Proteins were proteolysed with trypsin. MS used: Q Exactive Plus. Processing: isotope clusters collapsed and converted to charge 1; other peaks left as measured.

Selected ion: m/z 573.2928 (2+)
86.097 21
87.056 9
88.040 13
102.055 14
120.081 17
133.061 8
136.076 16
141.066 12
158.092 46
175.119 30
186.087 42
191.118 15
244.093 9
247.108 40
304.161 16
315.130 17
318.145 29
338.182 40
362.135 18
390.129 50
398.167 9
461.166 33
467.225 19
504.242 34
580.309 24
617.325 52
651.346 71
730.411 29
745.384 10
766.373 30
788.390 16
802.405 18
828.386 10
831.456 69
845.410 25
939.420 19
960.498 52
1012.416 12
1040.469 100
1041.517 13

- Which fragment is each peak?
  86.097 [Imm-L/I]; 87.056 [a1]; 102.055 [Imm-E]; 158.092 [a2]; 175.119 [y1]; 186.087 [b2]; 304.161 [y2]; 315.130 [b3]; 398.167 [b4-H2O]; 504.242 [y4]; 617.325 [y5]; 730.411 [y6]; 831.456 [y7]; 960.498 [y8]

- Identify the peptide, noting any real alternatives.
  NAETLLAEER
Confidence in the match: very strong, 99%
Other possibilities: none

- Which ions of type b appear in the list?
  b2 and b3.

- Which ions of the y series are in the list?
  y1, y2, y4, y5, y6, y7 and y8.

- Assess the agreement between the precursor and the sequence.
  The calculated m/z comes out at 573.2935, for an error of -1.2 ppm.